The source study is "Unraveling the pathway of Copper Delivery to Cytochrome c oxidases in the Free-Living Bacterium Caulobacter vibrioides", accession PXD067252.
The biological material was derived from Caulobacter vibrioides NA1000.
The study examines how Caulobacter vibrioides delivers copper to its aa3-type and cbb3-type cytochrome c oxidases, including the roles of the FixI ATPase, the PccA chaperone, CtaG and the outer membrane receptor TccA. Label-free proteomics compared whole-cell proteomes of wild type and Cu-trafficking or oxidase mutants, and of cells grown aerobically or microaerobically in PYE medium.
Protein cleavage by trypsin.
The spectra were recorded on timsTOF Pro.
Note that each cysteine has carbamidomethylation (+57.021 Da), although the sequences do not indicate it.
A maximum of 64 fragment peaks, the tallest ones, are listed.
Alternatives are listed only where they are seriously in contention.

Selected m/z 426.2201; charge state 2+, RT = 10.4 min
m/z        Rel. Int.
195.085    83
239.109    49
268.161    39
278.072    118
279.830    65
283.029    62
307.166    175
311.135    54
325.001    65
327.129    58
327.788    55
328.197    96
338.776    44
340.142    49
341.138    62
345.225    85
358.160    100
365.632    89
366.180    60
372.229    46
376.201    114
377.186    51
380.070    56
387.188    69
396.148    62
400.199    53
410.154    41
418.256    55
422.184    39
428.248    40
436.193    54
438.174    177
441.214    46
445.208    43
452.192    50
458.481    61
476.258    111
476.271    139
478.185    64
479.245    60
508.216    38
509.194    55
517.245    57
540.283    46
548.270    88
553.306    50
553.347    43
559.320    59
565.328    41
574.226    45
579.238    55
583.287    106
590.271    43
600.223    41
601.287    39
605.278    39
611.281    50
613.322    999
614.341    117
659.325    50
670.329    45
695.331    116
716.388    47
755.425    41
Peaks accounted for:
y3 345.23
y4 476.27
y5 613.32
y5^2 307.17
b2 239.11
y3-17 328.20
b3-18 358.16
internal HMA 340.14
Matches:
* THHMAVR | moderate, 80%
* another sequence or form | very weak, 20%
Measured neutral mass: 850.426 Da